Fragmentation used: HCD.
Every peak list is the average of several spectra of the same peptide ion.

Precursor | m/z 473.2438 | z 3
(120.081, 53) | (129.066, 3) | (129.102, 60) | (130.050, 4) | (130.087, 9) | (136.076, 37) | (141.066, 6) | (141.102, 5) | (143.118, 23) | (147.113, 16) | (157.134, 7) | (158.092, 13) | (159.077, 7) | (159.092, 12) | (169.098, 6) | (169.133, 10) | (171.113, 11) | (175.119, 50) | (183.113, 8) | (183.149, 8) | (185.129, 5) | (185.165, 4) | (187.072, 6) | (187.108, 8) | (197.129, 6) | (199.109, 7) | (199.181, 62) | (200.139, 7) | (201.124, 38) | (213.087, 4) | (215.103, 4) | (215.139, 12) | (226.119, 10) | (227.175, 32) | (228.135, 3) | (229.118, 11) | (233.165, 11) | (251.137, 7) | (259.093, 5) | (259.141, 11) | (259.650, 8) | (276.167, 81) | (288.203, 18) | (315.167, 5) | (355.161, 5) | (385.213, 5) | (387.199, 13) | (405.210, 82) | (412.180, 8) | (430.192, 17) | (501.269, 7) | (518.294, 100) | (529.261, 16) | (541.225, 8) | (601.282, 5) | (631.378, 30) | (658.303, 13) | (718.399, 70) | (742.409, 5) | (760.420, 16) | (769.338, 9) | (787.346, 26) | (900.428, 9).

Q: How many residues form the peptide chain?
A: Number of residues: 12.

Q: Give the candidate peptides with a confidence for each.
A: ADKDVEELLETR (confident)

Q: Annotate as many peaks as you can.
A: a2 at 159.077; y1 at 175.119; b2 at 187.072; DV-CO internal at 187.108; LL-CO internal at 199.181; VE-CO internal at 201.124; DV internal at 215.103; LL internal at 227.175; VE internal at 229.118; y4-NH3^2 at 251.137; EE internal at 259.093; y2-NH3 at 259.141; y4^2 at 259.650; y2 at 276.167; b3 at 315.167; y3-H2O at 387.199; y3 at 405.210; b4-H2O at 412.180; b4 at 430.192; y4-NH3 at 501.269; y4 at 518.294; b5 at 529.261; y5 at 631.378; b6 at 658.303; y6-H2O at 742.409; y6 at 760.420; b7-H2O at 769.338; b7 at 787.346; b8 at 900.428

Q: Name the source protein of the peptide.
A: Outer membrane lipoprotein YnbE (ynbE, P64448), residues 46 to 57.